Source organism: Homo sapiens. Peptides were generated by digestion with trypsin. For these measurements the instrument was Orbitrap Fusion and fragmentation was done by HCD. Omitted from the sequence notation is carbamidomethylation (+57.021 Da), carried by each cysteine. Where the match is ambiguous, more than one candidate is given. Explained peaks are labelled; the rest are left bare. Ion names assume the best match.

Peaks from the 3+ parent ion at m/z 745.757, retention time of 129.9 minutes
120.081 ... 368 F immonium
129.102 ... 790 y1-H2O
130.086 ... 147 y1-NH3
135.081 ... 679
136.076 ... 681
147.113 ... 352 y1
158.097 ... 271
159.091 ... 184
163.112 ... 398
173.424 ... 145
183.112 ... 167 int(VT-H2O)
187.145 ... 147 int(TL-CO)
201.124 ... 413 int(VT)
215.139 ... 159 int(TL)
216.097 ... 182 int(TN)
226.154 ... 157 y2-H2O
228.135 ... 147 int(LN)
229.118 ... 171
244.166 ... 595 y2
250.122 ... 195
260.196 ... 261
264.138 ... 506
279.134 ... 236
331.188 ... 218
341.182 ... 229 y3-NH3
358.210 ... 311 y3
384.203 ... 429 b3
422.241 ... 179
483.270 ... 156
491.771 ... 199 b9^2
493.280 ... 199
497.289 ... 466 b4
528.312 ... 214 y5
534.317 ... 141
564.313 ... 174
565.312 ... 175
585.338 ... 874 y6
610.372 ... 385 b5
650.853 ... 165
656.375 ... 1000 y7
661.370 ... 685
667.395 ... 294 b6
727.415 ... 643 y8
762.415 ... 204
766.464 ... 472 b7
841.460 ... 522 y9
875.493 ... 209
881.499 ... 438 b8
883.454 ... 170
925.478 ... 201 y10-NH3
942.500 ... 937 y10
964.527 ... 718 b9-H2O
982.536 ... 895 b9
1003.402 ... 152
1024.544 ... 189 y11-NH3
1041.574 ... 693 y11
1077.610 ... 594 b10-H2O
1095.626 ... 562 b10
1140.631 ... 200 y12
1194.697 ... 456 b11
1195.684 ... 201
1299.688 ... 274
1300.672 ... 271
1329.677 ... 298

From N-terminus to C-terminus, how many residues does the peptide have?
Residues: 22.

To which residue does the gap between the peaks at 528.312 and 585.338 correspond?
It works out to 57.026, which fits glycine (G) (residue mass 57.021).

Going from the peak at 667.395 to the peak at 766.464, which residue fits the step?
With a residue mass of 99.068, valine (V) matches the gap of 99.069.

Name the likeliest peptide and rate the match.
VFHLLGVDTLVVTNAAGGLNPK
Certainty: secure, 99%

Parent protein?
Purine nucleoside phosphorylase (PNP, P00491), residues 102 to 123.